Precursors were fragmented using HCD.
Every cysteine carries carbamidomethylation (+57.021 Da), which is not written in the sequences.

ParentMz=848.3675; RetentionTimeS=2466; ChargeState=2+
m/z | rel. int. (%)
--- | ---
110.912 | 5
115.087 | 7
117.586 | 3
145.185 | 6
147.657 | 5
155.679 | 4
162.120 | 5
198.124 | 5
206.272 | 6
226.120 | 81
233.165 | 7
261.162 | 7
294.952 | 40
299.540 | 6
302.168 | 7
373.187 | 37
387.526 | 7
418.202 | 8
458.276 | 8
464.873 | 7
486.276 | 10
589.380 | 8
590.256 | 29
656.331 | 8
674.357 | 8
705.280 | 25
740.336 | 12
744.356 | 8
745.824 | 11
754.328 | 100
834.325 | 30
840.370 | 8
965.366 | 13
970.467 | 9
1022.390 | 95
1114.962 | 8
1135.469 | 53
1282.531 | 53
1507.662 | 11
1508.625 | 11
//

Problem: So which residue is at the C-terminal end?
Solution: That is arginine (R).

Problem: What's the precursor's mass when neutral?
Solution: 1694.720 Da, where the mass equals 2 times (m/z − 1.00728).

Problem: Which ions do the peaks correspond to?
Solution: y3 (418.202) | y5 (590.256) | y6 (705.280) | y7 (834.325) | y8 (965.366) | y9 (1022.390) | y10 (1135.469) | y11 (1282.531) | y13 (1507.662) | y13^2+ (754.328) | b6 (674.357) | y13-17^2+ (745.824) | b6-18 (656.331) | int. PQ-28 (198.124) | int. PQ (226.120) | int. FL-28 (233.165) | int. FL (261.162) | int. PQF (373.187) | int. PQFL (486.276)

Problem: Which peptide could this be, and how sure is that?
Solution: STPQFLGMEDGDNER
Confidence: very high

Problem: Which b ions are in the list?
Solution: b6.